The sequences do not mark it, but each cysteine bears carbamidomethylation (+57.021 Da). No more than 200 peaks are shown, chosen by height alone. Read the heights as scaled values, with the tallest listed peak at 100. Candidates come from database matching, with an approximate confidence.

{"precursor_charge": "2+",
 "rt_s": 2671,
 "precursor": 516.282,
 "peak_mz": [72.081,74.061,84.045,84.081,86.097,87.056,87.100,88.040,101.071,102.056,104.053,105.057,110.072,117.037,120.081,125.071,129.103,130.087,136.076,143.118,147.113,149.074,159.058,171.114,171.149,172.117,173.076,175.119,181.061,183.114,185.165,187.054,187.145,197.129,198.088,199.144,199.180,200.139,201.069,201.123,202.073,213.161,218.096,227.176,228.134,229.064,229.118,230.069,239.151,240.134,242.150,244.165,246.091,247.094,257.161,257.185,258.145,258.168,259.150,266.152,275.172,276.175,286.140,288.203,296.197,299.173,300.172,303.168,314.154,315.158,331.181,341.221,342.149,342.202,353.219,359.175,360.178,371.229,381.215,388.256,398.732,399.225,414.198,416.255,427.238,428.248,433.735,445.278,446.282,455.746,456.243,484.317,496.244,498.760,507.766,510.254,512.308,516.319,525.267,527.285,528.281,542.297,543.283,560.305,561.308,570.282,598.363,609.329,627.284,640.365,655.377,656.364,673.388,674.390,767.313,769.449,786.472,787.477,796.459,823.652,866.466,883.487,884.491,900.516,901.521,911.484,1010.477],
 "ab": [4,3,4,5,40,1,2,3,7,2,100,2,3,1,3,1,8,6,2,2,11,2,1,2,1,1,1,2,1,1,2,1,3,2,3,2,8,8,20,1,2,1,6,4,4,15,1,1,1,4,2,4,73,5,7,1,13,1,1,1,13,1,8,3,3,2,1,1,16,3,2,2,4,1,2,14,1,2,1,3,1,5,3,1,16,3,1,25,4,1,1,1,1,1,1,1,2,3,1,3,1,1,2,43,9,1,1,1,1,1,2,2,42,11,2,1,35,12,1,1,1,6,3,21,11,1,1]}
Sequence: MNLLDGLQK (confidence 99%)
Bonds covered: 8 of 8
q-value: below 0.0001
Protein: Phospholipase (GPY51_04505, A0A6L9JGH1)
Location: 1-9
Protein's organism: Photorhabdus laumondii
Neutral mass: 1030.549 Da
Order not fixed by the main ion series: none
Identified fragments: imm. Q-NH3 at 84.045; imm. K-NH3 at 84.081; imm. L/I at 86.097; imm. N at 87.056; imm. L/I isotope at 87.100; imm. D at 88.040; imm. Q at 101.071; imm. M at 104.053; imm. M isotope at 105.057; y1-H2O at 129.103; y1-NH3 at 130.087; internal-GL-CO at 143.118; y1 at 147.113; internal-GL at 171.114; internal-GL isotope at 172.117; internal-LL-CO at 199.180; internal-NL-CO at 200.139; internal-LD-CO at 201.123; a2 at 218.096; internal-LL at 227.176; internal-NL at 228.134; b2-NH3 at 229.064; internal-LD at 229.118; b2-NH3 isotope at 230.069; internal-LQ at 242.150; b2 at 246.091; b2 isotope at 247.094; y2-H2O at 257.161; y2-NH3 at 258.145; y2-H2O isotope at 258.168; y2-NH3 isotope at 259.150; y2 at 275.172; y2 isotope at 276.175; internal-LDG at 286.140; internal-GLQ at 299.173; internal-GLQ isotope at 300.172; a3 at 331.181; internal-NLL at 341.221; b3-NH3 at 342.149; internal-LLD at 342.202; b3 at 359.175; b3 isotope at 360.178; y3-NH3 at 371.229; y3 at 388.256; internal-LLDG at 399.225; internal-DGLQ at 414.198; y4-NH3 at 428.248; y4 at 445.278; y4 isotope at 446.282; internal-NLLD at 456.243; prec-NH3++ at 507.766; y5-H2O at 542.297; y5-NH3 at 543.283; y5 at 560.305; y5 isotope at 561.308; b6-NH3 at 627.284; y6-H2O at 655.377; y6-NH3 at 656.364; y6 at 673.388; y6 isotope at 674.390; y7-NH3 at 769.449; y7 at 786.472; y7 isotope at 787.477; y8-NH3 at 883.487; y8-NH3 isotope at 884.491; y8 at 900.516; y8 isotope at 901.521

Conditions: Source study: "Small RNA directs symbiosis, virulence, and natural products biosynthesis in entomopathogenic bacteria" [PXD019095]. The sample is from Photorhabdus laumondii. The digestion used trypsin. MS instrument: Q Exactive.